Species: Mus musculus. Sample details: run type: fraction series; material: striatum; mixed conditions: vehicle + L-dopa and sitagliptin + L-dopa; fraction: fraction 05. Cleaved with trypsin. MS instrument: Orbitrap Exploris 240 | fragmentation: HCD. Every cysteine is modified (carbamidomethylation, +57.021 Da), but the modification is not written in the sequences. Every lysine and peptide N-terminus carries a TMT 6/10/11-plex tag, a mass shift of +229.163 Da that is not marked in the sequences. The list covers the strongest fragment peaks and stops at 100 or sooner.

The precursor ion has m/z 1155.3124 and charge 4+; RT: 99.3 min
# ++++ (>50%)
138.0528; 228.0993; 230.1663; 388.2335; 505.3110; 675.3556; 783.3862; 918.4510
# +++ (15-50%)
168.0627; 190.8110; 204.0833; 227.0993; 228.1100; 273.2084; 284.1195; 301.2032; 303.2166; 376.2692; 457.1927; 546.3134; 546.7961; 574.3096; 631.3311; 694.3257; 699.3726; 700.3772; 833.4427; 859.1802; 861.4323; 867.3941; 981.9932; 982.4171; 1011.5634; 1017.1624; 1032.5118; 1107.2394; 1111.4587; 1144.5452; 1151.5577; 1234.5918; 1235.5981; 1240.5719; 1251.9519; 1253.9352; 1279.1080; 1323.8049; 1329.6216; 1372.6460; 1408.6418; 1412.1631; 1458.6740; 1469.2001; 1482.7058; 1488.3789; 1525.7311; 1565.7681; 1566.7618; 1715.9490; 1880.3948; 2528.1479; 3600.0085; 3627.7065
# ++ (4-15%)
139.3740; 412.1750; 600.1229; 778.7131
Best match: ASWTWGPEGQGAILLVNCDRDTPWLPKEDCSDEK
Assignment confidence: strong
PTMs: only the fixed ones
Formula: C195[13C]12H316N49[15N]3O63S2
Theoretical neutral mass: 4617.2877 Da
Precursor error: -14.5 ppm
Matched intensity: 49%
Bond coverage: 15 of 33
Species: Mus musculus
Precursor neutral mass: 4617.220 Da
Order not shown by the fragments: P7-E8, G9-Q10, G11-D19, R20-L25, P26-K27, C30-D32
Annotation: tag ion (230.1663); a(1) (273.2084); int GPE (284.1195); b(1) (301.2032); y(1) (376.2692); b(2) (388.2335); int PEGQ (412.1750); y(2) (505.3110); a(3) (546.3134); b(3) (574.3096); b(4) (675.3556); int PKED (699.3726); y(15) 3+ (778.7131); y(9) 2+ (783.3862); a(5) (833.4427); b(5) (861.4323); y(5) (867.3941); b(6) (918.4510); y(6) (982.4171); y(7) (1111.4587); b(8) (1144.5452); b(10) (1329.6216); y(9) (1565.7681); b(26)-H2O 2+ (1566.7618)